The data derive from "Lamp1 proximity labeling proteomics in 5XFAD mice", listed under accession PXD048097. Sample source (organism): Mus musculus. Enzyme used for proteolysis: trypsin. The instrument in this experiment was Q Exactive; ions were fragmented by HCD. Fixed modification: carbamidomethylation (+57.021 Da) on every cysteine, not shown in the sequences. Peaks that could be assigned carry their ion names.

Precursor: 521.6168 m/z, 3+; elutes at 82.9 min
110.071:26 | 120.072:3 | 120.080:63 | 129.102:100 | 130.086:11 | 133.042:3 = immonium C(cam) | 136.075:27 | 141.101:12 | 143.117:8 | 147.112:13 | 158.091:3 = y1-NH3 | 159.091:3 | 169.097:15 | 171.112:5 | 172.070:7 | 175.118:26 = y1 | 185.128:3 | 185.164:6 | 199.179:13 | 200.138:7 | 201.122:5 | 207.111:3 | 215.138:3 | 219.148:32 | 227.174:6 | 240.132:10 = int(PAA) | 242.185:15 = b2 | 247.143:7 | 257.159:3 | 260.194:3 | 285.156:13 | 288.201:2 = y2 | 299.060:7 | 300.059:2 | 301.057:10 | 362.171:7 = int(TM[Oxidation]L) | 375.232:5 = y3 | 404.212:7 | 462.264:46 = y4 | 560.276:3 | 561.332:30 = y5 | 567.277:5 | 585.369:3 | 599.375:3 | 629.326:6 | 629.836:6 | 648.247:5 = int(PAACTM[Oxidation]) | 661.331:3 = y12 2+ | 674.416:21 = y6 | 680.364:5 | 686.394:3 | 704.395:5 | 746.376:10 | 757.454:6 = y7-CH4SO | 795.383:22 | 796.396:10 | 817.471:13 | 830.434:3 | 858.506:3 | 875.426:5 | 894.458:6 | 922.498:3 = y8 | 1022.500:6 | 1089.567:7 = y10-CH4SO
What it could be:
1) LKPAACTM[Oxidation]LVSSLR	very high
Mods: oxidation on M8
Molecular formula: C66H119N19O20S2
Calculated monoisotopic mass: 1561.8320 Da
Share of listed intensity explained: 26%
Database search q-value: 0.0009